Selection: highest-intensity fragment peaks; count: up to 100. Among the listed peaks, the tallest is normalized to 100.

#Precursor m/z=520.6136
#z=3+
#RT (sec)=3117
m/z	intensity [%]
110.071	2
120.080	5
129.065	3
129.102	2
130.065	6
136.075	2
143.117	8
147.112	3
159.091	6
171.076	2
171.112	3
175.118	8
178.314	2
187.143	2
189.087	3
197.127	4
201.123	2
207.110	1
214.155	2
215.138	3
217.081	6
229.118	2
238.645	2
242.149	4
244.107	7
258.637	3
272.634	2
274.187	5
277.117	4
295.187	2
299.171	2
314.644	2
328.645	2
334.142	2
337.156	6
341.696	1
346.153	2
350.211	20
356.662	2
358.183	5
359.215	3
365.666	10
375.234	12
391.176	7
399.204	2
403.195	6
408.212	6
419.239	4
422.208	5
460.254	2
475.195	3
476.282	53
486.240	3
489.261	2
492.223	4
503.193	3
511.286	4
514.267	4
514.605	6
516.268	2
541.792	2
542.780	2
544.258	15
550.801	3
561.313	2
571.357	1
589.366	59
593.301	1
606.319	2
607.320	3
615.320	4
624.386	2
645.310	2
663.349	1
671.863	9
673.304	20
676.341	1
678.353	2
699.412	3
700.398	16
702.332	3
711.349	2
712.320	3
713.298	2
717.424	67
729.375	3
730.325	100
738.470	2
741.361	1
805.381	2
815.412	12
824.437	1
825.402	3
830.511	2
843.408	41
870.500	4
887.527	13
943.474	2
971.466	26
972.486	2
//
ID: RSNWEGIQITTVR
Confidence in the match: confident
Close rivals: none
Modifications: none; Calculated monoisotopic mass: 1558.8216 Da; Precursor mass error: -1.7 ppm; Matched intensity: 80%; Cleavages seen: 10 of 12; Neutral mass: 1558.819 Da; Order not shown by the fragments: R1-N3
Fragment annotation: 175.118 is y1; 274.187 is y2; 375.234 is y3; 476.282 is y4; 238.645 is y4 2+; 589.366 is y5; 295.187 is y5 2+; 717.424 is y6; 359.215 is y6 2+; 830.511 is y7; 887.527 is y8; 358.183 is b3; 544.258 is b4; 272.634 is b4 2+; 673.304 is b5; 337.156 is b5 2+; 730.325 is b6; 365.666 is b6 2+; 843.408 is b7; 422.208 is b7 2+; 971.466 is b8; 486.240 is b8 2+; 542.780 is b9 2+; 593.301 is b10 2+; 571.357 is y5-H2O; 699.412 is y6-H2O; 700.398 is y6-NH3; 350.211 is y6-H2O 2+; 870.500 is y8-NH3; 328.645 is b5-NH3 2+; 712.320 is b6-H2O; 713.298 is b6-NH3; 356.662 is b6-H2O 2+; 825.402 is b7-H2O; 516.268 is a4; 645.310 is a5; 702.332 is a6; 815.412 is a7; 943.474 is a8; 514.605 is precursor-H2O 3+; 143.117 is int. GI-CO; 171.112 is int. GI; 187.143 is int. IT-CO; 197.127 is int. IT-H2O; 201.123 is int. TV; 214.155 is int. IQ-CO; 215.138 is int. IT; 242.149 is int. IQ; 299.171 is int. GIQ; 159.091 is imm. W

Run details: Organisms in this study: Yarrowia lipolytica and Rhodotorula toruloides. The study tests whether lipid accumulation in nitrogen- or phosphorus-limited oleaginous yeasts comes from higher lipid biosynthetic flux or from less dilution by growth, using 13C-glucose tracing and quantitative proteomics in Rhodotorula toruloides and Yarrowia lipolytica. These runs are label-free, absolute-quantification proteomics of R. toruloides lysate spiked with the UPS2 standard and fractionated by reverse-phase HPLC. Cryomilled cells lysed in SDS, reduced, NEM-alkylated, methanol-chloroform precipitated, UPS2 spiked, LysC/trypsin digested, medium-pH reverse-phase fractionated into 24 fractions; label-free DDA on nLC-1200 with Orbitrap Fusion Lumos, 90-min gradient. Conditions of this sample: strain: IFO0880; material: cells; method: label-free data-dependent acquisition, Orbitrap Fusion Lumos. Cleavage enzyme: trypsin. Precursors were fragmented using HCD.